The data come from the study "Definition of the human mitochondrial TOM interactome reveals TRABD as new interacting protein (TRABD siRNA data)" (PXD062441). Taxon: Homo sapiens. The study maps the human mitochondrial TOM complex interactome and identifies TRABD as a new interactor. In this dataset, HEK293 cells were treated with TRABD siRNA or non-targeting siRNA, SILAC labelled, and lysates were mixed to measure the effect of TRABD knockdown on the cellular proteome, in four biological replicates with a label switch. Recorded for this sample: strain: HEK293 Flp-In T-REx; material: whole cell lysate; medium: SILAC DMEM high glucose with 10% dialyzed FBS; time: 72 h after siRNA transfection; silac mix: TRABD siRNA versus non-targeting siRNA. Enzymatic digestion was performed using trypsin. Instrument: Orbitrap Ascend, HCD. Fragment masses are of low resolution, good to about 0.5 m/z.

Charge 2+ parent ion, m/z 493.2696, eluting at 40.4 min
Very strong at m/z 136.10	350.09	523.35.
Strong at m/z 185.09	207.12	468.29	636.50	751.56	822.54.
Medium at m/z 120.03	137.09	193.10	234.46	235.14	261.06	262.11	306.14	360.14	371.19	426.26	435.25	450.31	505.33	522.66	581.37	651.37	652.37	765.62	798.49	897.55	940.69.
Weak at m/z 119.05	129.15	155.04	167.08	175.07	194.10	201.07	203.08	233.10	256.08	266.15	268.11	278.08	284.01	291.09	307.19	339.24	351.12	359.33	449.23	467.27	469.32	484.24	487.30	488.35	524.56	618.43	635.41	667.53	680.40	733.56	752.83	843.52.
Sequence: YADLPGIAR[Label:13C(6)15N(4)]
Confidence: very high, 99%
Molecular formula: C38[13C]6H70N8[15N]4O13
Precursor mass error: -2.2 ppm
Intensity explained: 52%
Bonds covered: 7 of 8
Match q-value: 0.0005
Residues whose order the peaks leave open: G6-I7
Fragment ions:
* 185.09 = y1
* 207.12 = a2
* 235.14 = b2
* 256.08 = y2
* 350.09 = b3
* 351.12 = b3 M+1
* 426.26 = y4
* 505.33 = y5-H2O
* 523.35 = y5
* 636.50 = y6
* 751.56 = y7
* 822.54 = y8